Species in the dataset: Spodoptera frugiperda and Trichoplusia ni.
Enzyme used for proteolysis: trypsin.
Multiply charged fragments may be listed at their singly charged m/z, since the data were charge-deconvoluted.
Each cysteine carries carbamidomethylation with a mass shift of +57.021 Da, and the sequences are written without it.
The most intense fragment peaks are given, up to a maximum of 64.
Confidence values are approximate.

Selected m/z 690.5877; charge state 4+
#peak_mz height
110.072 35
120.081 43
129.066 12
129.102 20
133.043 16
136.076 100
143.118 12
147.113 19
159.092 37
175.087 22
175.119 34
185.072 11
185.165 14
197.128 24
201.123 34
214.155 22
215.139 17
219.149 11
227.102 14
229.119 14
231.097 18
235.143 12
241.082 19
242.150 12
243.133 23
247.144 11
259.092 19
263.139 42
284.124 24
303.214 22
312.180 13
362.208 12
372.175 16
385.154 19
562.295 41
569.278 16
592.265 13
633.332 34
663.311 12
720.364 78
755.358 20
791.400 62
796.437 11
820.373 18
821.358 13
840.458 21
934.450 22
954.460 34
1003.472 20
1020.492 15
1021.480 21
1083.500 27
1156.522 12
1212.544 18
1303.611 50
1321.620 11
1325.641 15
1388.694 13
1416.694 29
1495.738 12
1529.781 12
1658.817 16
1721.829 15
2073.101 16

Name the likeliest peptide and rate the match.
QLCIEHGISPEGILEEYASAGSDRK - 99%

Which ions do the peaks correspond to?
147.113 (y1); 303.214 (y2); 562.295 (y5); 633.332 (y6); 720.364 (y7); 791.400 (y8); 954.460 (y9); 1083.500 (y10); 1212.544 (y11); 1325.641 (y12); 663.311 (y12(2+)); 1495.738 (y14); 1721.829 (y16); 242.150 (b2); 1321.620 (b12); 1020.492 (b18(2+)); 129.102 (y1-18); 385.154 (b3-17); 820.373 (b7-18); 821.358 (b7-17); 934.450 (b8-17); 1021.480 (b9-17); 1303.611 (b12-18); 1416.694 (b13-18); 1529.781 (b14-18); 1658.817 (b15-18); 214.155 (a2); 129.066 (internal AG); 201.123 (internal IS); 215.139 (internal IE-28); 227.102 (internal PE); 231.097 (internal EE-28); 241.082 (internal EE-18); 243.133 (internal IE); 259.092 (internal EE); 284.124 (internal PEG); 372.175 (internal LEE); 110.072 (imm H); 133.043 (imm C(cam)); 136.076 (imm Y)